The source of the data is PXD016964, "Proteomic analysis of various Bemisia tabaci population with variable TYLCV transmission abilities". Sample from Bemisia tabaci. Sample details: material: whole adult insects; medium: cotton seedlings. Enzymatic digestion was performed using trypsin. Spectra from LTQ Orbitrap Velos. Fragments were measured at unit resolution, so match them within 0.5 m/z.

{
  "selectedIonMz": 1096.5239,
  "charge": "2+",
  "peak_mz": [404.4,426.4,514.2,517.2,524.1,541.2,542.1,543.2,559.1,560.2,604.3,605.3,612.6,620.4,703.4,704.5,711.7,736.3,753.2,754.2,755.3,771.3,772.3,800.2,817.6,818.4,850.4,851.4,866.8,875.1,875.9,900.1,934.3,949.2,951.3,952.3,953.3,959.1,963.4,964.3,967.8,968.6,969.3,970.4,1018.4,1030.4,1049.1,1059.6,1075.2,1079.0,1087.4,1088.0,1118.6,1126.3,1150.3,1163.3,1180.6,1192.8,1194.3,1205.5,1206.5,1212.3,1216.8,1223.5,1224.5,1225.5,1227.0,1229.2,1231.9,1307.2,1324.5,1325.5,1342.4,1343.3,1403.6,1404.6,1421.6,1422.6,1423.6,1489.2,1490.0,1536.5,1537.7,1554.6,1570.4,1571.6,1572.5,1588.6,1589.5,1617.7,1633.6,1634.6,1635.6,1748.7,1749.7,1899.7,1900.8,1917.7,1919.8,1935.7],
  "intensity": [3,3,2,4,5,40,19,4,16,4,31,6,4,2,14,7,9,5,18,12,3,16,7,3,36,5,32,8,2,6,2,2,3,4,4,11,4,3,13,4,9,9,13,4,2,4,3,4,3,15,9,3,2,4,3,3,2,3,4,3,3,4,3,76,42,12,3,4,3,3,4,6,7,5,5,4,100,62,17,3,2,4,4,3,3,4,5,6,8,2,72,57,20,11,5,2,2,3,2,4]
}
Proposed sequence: QEGEDPDPTPYLFVSLEQK
ID confidence: confident
Precursor mass error: +0.5 ppm; Explained intensity: 75%; Bond coverage: 10 of 18; From protein: Myosin heavy chain, muscle (BEMITA_LOCUS1370, A0A9P0A0Z4); Taxon: Bemisia tabaci; Measured neutral mass: 2191.033 Da
Fragment matches: {"517.2": "y4+", "604.3": "y5+", "703.4": "y6+", "850.4": "y7+", "963.4": "y8+", "1223.5": "y10+", "1421.6": "y12+", "711.7": "y12++", "1633.6": "y14+", "817.6": "y14++", "1748.7": "y15+", "967.8": "y17++", "559.1": "b5+", "771.3": "b7+", "969.3": "b9+", "1342.4": "b12+", "1588.6": "b14+", "1205.5": "y10-H2O+", "1403.6": "y12-H2O+", "541.2": "b5-H2O+", "753.2": "b7-H2O+", "951.3": "b9-H2O+", "952.3": "b9-NH3+", "1212.3": "b11-NH3+", "1325.5": "b12-NH3+", "1571.6": "b14-NH3+", "1899.7": "b17-H2O+", "1087.4": "prec-H2O++", "560.2": "b5+ M+1", "605.3": "y5+ M+1", "704.5": "y6+ M+1", "772.3": "b7+ M+1", "851.4": "y7+ M+1", "953.3": "b9-NH3+ M+1", "964.3": "y8+ M+1", "970.4": "b9+ M+1", "1224.5": "y10+ M+1", "1343.3": "b12+ M+1", "1422.6": "y12+ M+1", "1589.5": "b14+ M+1", "1634.6": "y14+ M+1", "1749.7": "y15+ M+1"}